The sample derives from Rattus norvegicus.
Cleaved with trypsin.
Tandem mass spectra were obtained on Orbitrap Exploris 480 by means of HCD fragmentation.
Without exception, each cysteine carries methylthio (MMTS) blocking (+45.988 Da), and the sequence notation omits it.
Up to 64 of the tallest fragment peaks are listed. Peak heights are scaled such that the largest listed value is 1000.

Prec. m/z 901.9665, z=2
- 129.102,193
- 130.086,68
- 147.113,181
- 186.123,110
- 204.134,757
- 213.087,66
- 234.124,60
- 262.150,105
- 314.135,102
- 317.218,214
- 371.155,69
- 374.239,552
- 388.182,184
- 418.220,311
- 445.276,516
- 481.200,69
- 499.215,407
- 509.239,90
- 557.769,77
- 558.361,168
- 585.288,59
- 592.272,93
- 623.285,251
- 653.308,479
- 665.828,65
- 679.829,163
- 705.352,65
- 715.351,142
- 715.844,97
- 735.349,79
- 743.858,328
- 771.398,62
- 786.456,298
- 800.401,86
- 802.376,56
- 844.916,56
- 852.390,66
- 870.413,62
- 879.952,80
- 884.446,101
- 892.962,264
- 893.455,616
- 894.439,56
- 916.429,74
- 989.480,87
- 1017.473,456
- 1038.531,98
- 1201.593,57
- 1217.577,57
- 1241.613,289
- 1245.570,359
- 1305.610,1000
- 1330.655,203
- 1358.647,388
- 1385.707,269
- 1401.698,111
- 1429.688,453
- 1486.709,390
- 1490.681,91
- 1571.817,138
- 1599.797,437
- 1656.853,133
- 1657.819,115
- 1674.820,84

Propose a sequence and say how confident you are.
NFRPGTENTPMIAGLGK - 99%

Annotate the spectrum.
y1-H2O = 129.102, y1-NH3 = 130.086, y1 = 147.113, y2-H2O = 186.123, y2 = 204.134, a2 = 234.124, y3 = 317.218, y4 = 374.239, b3 = 418.220, y5 = 445.276, b9++ = 509.239, b10++ = 557.769, y6 = 558.361, b11++ = 623.285, b12++ = 679.829, b13++ = 715.351, b14-NH3++ = 735.349, b14++ = 743.858, y8 = 786.456, b15++ = 800.401, b7 = 802.376, parent-H2O++ = 892.962, parent-NH3++ = 893.455, b8 = 916.429, a9 = 989.480, b9 = 1017.473, a11 = 1217.577, b11 = 1245.570, a12 = 1330.655, b12 = 1358.647, y14 = 1385.707, a13 = 1401.698, b13 = 1429.688, b14 = 1486.709, b15 = 1599.797
Looks chimeric with: DPTGQPGGELM[Oxidation]LGGTDSR, 2+, precursor 902.41. Ions: b2 = 213.087, y2 = 262.150, b3 = 314.135, b4 = 371.155, b5 = 499.215, y7 = 705.352, y8 = 852.390, y13 = 1305.610, y15 = 1490.681